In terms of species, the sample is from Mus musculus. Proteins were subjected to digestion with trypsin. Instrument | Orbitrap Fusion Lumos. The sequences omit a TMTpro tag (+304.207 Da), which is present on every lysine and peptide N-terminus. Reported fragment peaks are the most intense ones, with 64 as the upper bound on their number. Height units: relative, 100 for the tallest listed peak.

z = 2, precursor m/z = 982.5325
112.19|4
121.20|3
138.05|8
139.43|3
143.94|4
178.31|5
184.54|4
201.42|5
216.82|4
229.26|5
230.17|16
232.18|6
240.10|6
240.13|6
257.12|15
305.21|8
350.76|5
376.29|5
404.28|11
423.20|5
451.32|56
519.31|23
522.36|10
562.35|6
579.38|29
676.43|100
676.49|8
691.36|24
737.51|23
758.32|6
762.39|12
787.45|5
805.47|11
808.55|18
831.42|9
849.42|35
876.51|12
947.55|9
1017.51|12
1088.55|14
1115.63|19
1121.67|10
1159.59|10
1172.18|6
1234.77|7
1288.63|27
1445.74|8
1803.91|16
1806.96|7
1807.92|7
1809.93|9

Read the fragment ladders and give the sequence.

Precursor: m/z 982.5325; charge: 2+; neutral mass: 1963.050 Da.

y series, read from the C-terminus, starting from water plus a proton (19.018):
y1 451.32: +432.30 = K(+304.21)
y2 522.36: +71.04 = A
y3 579.38: +57.02 = G
y4 676.43: +97.05 = P
y5 805.47: +129.04 = E
y6 876.51: +71.04 = A
y7 947.55: +71.04 = A
y9 1115.63: +168.08 = maybe A + P; order not shown
y 1445.74: +330.11 = unidentified residues
From the final y ion to the whole peptide (MH+): 518.32 = maybe D + V, after taking off the terminal +304.21; order not shown

Beginning at a proton (1.007), read the b ions from the N-terminus:
b1 404.28: +403.27 = V with the terminal +304.21
b2 519.31: +115.03 = tentatively D
b4 691.36: +172.05 = maybe D + G; order not shown
b5 762.39: +71.03 = A
b6 849.42: +87.03 = S
b8 1017.51: +168.09 = maybe A + P; order not shown
b9 1088.55: +71.04 = A
b10 1159.59: +71.04 = A
b11 1288.63: +129.04 = E

Combined: V<115.03><172.05>AS<168.09>AAEPGAK. These steps give only the mass of each gap.

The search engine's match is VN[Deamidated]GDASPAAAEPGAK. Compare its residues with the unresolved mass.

The gap of 115.03 is N[Deamidated], calculated 115.027.
The gap of 172.05 is GD, calculated 172.048.
The gap of 168.09 is PA, calculated 168.090.
Calculated mass 1963.051 Da; observed 1963.050 Da.

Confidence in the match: 99%
Fragment annotation: 240.13 = int(PAA) | 305.21 = whole tag | 376.29 = a1 | 404.28 = b1 | 451.32 = y1 | 519.31 = b2 | 522.36 = y2 | 562.35 = y3-NH3 | 579.38 = y3 | 676.43 = y4 | 691.36 = b4 | 762.39 = b5 | 805.47 = y5 | 831.42 = b6-H2O | 849.42 = b6 | 876.51 = y6 | 947.55 = y7 | 1017.51 = b8 | 1088.55 = b9 | 1115.63 = y9 | 1159.59 = b10 | 1288.63 = b11 | 1445.74 = y13